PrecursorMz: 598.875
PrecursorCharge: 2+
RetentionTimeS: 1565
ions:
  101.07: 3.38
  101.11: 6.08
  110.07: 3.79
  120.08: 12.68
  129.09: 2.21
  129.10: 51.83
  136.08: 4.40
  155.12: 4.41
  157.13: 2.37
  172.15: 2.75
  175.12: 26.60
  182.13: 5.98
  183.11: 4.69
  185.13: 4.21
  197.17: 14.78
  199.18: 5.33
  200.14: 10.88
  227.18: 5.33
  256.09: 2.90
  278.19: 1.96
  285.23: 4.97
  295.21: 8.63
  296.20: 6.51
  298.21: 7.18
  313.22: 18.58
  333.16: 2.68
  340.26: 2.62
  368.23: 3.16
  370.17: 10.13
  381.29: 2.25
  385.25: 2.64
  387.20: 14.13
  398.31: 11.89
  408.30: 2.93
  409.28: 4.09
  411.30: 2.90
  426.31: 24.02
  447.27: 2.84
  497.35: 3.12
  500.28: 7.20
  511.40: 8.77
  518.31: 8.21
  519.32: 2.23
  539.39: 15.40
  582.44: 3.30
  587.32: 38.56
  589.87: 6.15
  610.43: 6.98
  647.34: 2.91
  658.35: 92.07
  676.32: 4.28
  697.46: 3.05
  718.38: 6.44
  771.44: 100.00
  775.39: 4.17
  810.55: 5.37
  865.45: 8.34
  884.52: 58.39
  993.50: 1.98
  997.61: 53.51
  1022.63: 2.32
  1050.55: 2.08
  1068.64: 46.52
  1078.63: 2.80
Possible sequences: {"KALLLASLPDR": "99%"}
Monoisotopic mass: 1195.7289 Da; Share of listed intensity explained: 80%; Backbone bonds with an ion: 9 of 10; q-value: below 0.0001; Precursor neutral mass: 1195.735 Da
Fragment ions: 175.12: y1 | 387.20: y3 | 500.28: y4 | 587.32: y5 | 658.35: y6 | 771.44: y7 | 884.52: y8 | 997.61: y9 | 1068.64: y10 | 200.14: b2 | 313.22: b3 | 426.31: b4 | 539.39: b5 | 610.43: b6 | 697.46: b7 | 810.55: b8 | 1022.63: b10 | 370.17: y3-NH3 | 182.13: b2-H2O | 183.11: b2-NH3 | 295.21: b3-H2O | 296.20: b3-NH3 | 408.30: b4-H2O | 409.28: b4-NH3 | 101.11: a1 | 172.15: a2 | 285.23: a3 | 398.31: a4 | 511.40: a5 | 582.44: a6 | 589.87: precursor-H2O++ | 157.13: int. AL-CO | 185.13: int. AL | 199.18: int. LL-CO | 227.18: int. LL | 298.21: int. ALL | 340.26: int. LLL | 411.30: int. ALLL

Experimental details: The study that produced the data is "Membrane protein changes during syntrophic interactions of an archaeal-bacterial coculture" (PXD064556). The study covers Nitratidesulfovibrio vulgaris str. Hildenborough and Methanococcus maripaludis S2. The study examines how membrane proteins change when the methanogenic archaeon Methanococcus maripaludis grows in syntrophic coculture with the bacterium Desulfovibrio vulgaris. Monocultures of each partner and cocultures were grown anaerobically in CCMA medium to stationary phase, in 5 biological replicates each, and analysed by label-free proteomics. Sample conditions: material: whole cells; medium: CCMA medium, anaerobic, 37 °C; time: stationary phase. The proteins underwent trypsin digestion. Peptides were fragmented with HCD and the spectra were recorded on Orbitrap Exploris 480.